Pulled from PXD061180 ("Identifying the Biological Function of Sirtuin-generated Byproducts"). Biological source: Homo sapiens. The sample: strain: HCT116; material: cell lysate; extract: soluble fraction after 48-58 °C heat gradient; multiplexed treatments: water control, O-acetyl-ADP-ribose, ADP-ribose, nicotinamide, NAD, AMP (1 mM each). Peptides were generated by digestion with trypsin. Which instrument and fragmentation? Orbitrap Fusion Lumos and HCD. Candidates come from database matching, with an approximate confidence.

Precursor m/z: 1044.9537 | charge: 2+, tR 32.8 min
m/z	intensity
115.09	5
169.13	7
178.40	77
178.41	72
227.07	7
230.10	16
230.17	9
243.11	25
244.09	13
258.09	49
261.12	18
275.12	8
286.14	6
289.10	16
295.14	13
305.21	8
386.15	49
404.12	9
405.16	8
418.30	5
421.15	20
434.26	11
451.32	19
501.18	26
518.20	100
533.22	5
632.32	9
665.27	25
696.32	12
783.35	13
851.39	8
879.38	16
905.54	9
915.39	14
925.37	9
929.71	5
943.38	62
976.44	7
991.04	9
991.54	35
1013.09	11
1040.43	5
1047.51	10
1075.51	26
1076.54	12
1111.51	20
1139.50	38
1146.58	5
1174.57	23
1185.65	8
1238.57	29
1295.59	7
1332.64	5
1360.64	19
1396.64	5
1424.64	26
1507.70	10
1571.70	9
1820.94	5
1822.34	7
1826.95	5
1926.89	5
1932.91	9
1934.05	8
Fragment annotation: y2-H2O = 243.11, y2-NH3 = 244.09, y2 = 261.12, int. VGE = 286.14, cleaved tag = 305.21, int. PC[Carbamidomethyl]Q = 386.15, y3-NH3 = 404.12, int. FPC[Carbamidomethyl] = 405.16, y3 = 421.15, b1 = 434.26, y4-NH3 = 501.18, y4 = 518.20, int. FPC[Carbamidomethyl]Q = 533.22, b3-CH4SO = 632.32, y5 = 665.27, b3 = 696.32, b4 = 783.35, b5-CH4SO = 879.38, a5 = 915.39, b5-H2O = 925.37, b5 = 943.38, b6-CH4SO = 976.44, b6 = 1040.43, b7-CH4SO = 1075.51, a7 = 1111.51, b7 = 1139.50, b8-CH4SO = 1174.57, b8 = 1238.57, b9 = 1295.59, b10-CH4SO = 1360.64, a10 = 1396.64, b10 = 1424.64, b11-CH4SO = 1507.70, b11 = 1571.70
Rank 1: [TMTpro]-EM[Oxidation]DSC[Carbamidomethyl]PVVGEFPC[Carbamidomethyl]QN
Estimated probability: 0.99
Also possible: n/a
Bonds covered: 12 of 14
Taxon: Homo sapiens
Cleavage: one end was not made by the enzyme